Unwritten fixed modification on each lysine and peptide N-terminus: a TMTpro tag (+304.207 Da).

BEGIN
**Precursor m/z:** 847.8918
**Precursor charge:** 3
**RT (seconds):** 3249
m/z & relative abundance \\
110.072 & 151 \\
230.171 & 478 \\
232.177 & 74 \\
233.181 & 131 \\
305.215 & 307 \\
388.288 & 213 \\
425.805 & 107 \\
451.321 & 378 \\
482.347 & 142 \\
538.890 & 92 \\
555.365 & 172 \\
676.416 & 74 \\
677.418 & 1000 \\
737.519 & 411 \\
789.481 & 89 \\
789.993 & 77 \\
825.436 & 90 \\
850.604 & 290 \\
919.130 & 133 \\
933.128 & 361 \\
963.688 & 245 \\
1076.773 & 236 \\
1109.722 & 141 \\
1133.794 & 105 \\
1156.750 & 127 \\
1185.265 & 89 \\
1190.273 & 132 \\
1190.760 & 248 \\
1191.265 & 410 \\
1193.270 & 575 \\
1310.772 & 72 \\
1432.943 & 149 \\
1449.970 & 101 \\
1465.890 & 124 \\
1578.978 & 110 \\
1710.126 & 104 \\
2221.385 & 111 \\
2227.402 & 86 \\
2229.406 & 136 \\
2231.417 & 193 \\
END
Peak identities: y1 +K (451.321), y3 +PE (677.418), y4 +K (1109.722), y4^2 (555.365), y8 (1465.890), y9 +L (1578.978), y9^2 (789.993), b1 +K (737.519), b2 +L (850.604), b2^2 (425.805), b3 +I (963.688), b3^2 (482.347), b4 +L (1076.773), b4^2 (538.890), b5 +G (1133.794), b8 +GLE (1432.943), b9^2 +K (933.128), whole tag (305.215)
Candidate sequences:
1. KLILGGLEKPEK (0.99)
Formula: C93[13C]28H209N19[15N]8O29 | Calculated mass: 2540.6412 Da | Mass error: +4.9 ppm | Explained intensity: 54% | Neutral mass: 2540.654 Da | Residues the ladder does not order: G6-E8, P10-E11

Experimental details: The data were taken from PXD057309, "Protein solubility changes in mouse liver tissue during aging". Source organism: Mus musculus. The study examines how protein solubility changes in mouse liver with age, profiling soluble and insoluble (insolubilome) protein fractions. Liver tissue fractions from mice of different ages were TMT 18-plex labelled, pooled and fractionated, so each run holds all conditions. Liver fractions run on short gels, in-gel trypsin digestion, TMT 18-plex labelling, pooled, basic pH reverse-phase offline fractionation, nano C18 acidic LC-MS/MS (90 min) in data-dependent HCD mode. Experimental condition: run type: fraction series; material: liver; fraction: 22. Protease: trypsin. Precursors were fragmented using HCD; instrument: Orbitrap Exploris 480.